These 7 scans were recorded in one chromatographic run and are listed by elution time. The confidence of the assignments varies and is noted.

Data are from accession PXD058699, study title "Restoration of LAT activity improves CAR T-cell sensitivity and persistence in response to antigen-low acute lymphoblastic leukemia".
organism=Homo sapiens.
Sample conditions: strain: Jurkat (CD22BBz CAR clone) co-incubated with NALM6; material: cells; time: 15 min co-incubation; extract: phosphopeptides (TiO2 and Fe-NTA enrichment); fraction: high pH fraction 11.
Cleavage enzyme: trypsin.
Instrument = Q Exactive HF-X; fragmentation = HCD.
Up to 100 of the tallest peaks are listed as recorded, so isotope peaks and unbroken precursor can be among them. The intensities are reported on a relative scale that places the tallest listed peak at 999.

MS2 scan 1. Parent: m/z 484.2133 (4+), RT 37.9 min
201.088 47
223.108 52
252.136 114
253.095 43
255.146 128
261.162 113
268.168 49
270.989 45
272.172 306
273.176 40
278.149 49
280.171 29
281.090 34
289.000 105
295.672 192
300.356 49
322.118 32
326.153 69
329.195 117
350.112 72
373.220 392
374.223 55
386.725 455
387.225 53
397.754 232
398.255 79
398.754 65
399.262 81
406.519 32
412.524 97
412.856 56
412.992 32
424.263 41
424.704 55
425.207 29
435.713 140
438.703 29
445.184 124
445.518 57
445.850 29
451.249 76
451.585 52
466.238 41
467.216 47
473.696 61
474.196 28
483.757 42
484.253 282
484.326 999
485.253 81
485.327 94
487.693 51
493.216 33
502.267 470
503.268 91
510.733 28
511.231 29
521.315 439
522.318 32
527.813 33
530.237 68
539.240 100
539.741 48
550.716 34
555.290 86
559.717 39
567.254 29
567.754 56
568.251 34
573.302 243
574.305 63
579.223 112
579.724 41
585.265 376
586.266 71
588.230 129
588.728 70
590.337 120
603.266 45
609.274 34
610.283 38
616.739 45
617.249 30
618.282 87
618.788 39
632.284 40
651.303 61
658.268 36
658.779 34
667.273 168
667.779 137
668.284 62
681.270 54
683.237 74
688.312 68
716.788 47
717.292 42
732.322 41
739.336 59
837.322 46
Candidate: TERDT[Phospho]PGHGSGWAETPR - 85%; T[Phospho]ERDTPGHGSGWAETPR - 15%
The fragments leave the site open.
Precursor error: +6.5 ppm
Peak annotations, assuming the first: 272.172 [y2] | 373.220 [y3] | 502.267 [y4] | 573.302 [y5] | 683.237 [b5] | 837.322 [b7] | 487.693 [b8^2] | 559.717 [b10^2] | 588.230 [b11^2] | 681.270 [b12^2] | 716.788 [b13^2] | 255.146 [y2-NH3] | 484.253 [y4-H2O] | 555.290 [y5-H2O] | 278.149 [y5-H2O^2] | 585.265 [b5-H3PO4] | 739.336 [b7-H3PO4] | 438.703 [b8-H3PO4^2] | 467.216 [b9-H3PO4^2] | 510.733 [b10-H3PO4^2] | 550.716 [b10-H2O^2] | 539.240 [b11-H3PO4^2] | 579.223 [b11-H2O^2] | 632.284 [b12-H3PO4^2] | 732.322 [b14-H3PO4^2] | 201.088 [internal AE] | 493.216 [internal PGHGSG] | 273.176 [y2 isotope] | 374.223 [y3 isotope] | 485.253 [y4-H2O isotope] | 503.268 [y4 isotope] | 511.231 [b10-H3PO4^2 isotope] | 539.741 [b11-H3PO4^2 isotope] | 574.305 [y5 isotope] | 579.724 [b11-H2O^2 isotope] | 586.266 [b5-H3PO4 isotope] | 588.728 [b11^2 isotope] | 717.292 [b13^2 isotope]

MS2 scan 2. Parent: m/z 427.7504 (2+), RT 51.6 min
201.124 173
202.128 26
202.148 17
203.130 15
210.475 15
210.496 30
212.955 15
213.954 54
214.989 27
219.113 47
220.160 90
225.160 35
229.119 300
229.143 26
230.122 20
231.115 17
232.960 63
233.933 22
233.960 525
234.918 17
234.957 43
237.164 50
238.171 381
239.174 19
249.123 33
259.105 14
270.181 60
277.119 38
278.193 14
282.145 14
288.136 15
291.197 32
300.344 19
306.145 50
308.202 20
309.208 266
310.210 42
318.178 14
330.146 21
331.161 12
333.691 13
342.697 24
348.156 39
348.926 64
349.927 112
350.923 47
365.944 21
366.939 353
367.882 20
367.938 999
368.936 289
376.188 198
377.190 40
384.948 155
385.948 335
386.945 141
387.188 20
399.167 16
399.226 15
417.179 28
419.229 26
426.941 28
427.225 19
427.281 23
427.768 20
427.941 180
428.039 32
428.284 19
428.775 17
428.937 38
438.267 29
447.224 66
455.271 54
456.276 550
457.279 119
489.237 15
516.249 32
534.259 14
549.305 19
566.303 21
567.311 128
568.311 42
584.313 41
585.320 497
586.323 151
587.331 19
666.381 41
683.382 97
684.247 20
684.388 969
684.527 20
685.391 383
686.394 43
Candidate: no reliable match

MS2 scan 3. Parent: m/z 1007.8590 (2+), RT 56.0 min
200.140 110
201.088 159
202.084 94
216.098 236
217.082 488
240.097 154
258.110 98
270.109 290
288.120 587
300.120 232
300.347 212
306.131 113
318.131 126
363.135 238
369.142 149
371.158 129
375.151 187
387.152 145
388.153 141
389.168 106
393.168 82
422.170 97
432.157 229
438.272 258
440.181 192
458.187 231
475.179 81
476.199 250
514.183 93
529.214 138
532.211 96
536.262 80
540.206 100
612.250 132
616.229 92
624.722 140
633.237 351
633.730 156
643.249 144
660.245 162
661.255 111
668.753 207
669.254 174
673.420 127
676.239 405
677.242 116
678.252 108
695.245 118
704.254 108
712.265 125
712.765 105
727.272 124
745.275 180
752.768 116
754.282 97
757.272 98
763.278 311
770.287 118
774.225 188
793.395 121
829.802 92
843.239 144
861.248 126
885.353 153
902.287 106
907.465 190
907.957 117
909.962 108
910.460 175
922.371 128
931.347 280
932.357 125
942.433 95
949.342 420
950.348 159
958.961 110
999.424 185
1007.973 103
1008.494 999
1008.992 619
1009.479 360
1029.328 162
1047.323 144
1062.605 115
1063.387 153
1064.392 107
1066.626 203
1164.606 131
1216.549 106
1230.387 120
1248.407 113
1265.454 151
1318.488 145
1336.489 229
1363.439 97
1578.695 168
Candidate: SGAM[Oxidation]S[Phospho]PM[Oxidation]SWNSDASTSEAS - 95%
Precursor error: +3.2 ppm
Peak annotations: 306.131 [y3] | 393.168 [y4] | 216.098 [b3] | 363.135 [b4] | 774.225 [b7] | 861.248 [b8] | 1047.323 [b9] | 1248.407 [b11] | 1363.439 [b12] | 288.120 [y3-H2O] | 375.151 [y4-H2O] | 476.199 [y5-H2O] | 432.157 [b5-H3PO4] | 529.214 [b6-H3PO4] | 676.239 [b7-H3PO4] | 763.278 [b8-H3PO4] | 843.239 [b8-H2O] | 1029.328 [b9-H2O] | 1230.387 [b11-H2O] | 1265.454 [b12-H3PO4] | 1336.489 [b13-H3PO4] | 300.120 [internal TSE-H2O] | 318.131 [internal TSE] | 389.168 [internal TSEA] | 677.242 [b7-H3PO4 isotope]

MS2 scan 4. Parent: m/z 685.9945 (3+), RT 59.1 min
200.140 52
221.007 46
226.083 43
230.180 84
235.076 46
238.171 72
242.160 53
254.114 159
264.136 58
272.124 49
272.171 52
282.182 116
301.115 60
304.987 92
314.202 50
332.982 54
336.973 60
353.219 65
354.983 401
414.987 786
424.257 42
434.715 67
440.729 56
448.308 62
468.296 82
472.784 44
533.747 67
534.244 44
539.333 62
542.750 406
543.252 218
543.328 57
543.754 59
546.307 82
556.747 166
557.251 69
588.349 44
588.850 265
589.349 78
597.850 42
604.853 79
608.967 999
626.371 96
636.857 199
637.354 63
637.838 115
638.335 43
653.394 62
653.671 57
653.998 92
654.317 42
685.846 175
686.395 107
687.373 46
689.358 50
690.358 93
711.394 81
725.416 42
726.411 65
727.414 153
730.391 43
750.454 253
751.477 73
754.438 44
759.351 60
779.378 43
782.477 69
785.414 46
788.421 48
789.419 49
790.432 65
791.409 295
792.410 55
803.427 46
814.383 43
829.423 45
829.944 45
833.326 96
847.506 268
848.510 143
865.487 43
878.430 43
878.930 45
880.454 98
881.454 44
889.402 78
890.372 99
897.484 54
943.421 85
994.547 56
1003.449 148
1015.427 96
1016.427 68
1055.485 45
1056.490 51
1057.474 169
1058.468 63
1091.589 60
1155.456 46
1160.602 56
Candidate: DGQAQTLQNHS[Phospho]GLSAPVPR - 35%; DGQAQTLQNHSGLS[Phospho]APVPR - 15%; something unlisted - 50%
The fragments leave the site open.
Peak annotations, assuming the first: 272.171 [y2] | 468.296 [y4] | 539.333 [y5] | 626.371 [y6] | 878.430 [y16^2] | 301.115 [b3] | 865.487 [y9-H3PO4] | 878.930 [y16^2 isotope]

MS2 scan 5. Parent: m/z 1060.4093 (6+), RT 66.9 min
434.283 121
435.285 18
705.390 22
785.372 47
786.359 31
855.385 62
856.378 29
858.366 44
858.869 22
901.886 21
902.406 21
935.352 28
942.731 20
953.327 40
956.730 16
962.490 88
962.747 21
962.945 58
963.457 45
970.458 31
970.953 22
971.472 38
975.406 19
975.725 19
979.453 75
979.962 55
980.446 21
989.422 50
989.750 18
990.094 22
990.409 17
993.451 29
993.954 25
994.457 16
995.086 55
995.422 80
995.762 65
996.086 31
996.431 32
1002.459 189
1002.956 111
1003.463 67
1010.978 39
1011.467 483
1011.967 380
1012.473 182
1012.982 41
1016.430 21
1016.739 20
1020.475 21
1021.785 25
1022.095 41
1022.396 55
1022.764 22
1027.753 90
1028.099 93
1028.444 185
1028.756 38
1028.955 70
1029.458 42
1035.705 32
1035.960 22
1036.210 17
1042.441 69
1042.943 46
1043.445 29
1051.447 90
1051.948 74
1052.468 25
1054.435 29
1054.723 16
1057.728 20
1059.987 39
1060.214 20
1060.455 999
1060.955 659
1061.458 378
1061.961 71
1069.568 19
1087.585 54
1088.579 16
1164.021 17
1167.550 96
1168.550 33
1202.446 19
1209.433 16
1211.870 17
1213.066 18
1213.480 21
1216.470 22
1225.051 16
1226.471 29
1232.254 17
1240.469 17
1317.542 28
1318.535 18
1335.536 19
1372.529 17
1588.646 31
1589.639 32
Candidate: no peptide assigned

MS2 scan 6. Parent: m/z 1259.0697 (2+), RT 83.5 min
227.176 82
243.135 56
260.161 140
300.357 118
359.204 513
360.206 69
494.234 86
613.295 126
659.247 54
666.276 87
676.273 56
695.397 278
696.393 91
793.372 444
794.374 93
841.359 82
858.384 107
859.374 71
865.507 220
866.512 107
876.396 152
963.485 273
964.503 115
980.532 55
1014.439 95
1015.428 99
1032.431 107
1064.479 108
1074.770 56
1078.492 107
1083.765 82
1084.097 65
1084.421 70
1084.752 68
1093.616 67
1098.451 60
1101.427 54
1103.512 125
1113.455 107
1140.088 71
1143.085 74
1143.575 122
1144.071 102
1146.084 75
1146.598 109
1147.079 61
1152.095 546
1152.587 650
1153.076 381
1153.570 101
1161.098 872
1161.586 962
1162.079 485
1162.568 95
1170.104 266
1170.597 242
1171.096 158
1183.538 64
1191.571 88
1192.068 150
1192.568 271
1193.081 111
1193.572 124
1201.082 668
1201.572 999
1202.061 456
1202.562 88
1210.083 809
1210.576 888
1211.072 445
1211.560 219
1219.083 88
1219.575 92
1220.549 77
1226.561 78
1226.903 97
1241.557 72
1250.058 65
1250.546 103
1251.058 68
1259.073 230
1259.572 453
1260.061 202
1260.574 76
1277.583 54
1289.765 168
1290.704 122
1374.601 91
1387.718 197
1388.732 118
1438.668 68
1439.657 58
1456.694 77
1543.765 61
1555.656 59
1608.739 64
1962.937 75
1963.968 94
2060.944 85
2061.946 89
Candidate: AGMSSNQSISS[Phospho]PVLDAVPRT[Phospho]PSR - 80%; AGMSSNQSIS[Phospho]SPVLDAVPRT[Phospho]PSR - 5%
The fragments leave the site open.
Peak annotations, assuming the first: 359.204 [y3] | 793.372 [y6] | 963.485 [y8] | 1078.492 [y9] | 1191.571 [y10] | 1387.718 [y12] | 676.273 [b7] | 876.396 [b9] | 695.397 [y6-H3PO4] | 865.507 [y8-H3PO4] | 980.532 [y9-H3PO4] | 1093.616 [y10-H3PO4] | 1543.765 [y14-H3PO4] | 659.247 [b7-NH3] | 858.384 [b9-H2O] | 859.374 [b9-NH3] | 1032.431 [b11-H3PO4] | 1456.694 [b15-H3PO4] | 2060.944 [b20-H3PO4] | 1210.083 [precursor-H3PO4^2] | 1250.058 [precursor-H2O^2] | 1259.073 [precursor^2] | 360.206 [y3 isotope] | 794.374 [y6 isotope] | 866.512 [y8-H3PO4 isotope] | 1210.576 [precursor-H3PO4^2 isotope] | 1211.072 [precursor-H3PO4^2 2nd isotope] | 1259.572 [precursor^2 isotope] | 1388.732 [y12 isotope] | 2061.946 [b20-H3PO4 isotope]

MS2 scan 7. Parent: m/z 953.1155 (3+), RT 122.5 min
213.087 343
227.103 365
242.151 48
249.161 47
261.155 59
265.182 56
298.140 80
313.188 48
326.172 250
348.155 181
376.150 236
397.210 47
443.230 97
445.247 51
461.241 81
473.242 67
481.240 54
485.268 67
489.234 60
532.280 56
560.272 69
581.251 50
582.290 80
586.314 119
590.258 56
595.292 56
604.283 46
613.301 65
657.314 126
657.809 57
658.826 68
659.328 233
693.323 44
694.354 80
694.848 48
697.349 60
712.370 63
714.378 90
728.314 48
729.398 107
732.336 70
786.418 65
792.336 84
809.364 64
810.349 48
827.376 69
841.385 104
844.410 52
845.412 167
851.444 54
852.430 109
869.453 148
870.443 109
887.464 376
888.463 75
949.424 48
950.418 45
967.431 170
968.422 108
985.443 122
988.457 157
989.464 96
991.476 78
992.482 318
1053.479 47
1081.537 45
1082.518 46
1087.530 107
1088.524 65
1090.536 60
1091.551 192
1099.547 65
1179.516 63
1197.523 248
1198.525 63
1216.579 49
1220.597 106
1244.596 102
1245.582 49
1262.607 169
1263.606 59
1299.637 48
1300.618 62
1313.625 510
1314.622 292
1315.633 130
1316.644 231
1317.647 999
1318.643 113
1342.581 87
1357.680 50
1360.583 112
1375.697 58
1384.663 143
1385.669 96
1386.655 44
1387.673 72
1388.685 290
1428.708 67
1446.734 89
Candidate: QLAFS[Phospho]TVGTPDYIAPEVFMQTGYNK - 90%; QLAFST[Phospho]VGTPDYIAPEVFMQTGYNK - 5%
The fragments leave the site open.
Precursor error: +5.8 ppm
Peak annotations, assuming the first: 261.155 [y2] | 481.240 [y4] | 582.290 [y5] | 841.385 [y7] | 988.457 [y8] | 1087.530 [y9] | 1216.579 [y10] | 1313.625 [y11] | 657.314 [y11^2] | 1384.663 [y12] | 242.151 [b2] | 313.188 [b3] | 728.314 [b6] | 827.376 [b7] | 985.443 [b9] | 1197.523 [b11] | 1360.583 [b12] | 693.323 [y6-NH3] | 443.230 [b4-NH3] | 729.398 [b7-H3PO4] | 809.364 [b7-H2O] | 810.349 [b7-NH3] | 786.418 [b8-H3PO4] | 887.464 [b9-H3PO4] | 967.431 [b9-H2O] | 968.422 [b9-NH3] | 1099.547 [b11-H3PO4] | 1179.516 [b11-H2O] | 1262.607 [b12-H3PO4] | 1342.581 [b12-H2O] | 1375.697 [b13-H3PO4] | 1446.734 [b14-H3PO4] | 298.140 [internal APE] | 326.172 [internal PEV] | 376.150 [internal PDY] | 397.210 [internal APEV] | 445.247 [internal YIAP] | 473.242 [internal PEVF] | 489.234 [internal PDYI] | 560.272 [internal PDYIA] | 604.283 [internal PEVFM] | 732.336 [internal PEVFMQ] | 888.463 [b9-H3PO4 isotope] | 989.464 [y8 isotope] | 1088.524 [y9 isotope] | 1198.525 [b11 isotope] | 1263.606 [b12-H3PO4 isotope] | 1314.622 [y11 isotope] | 1315.633 [y11 2nd isotope] | 1385.669 [y12 isotope]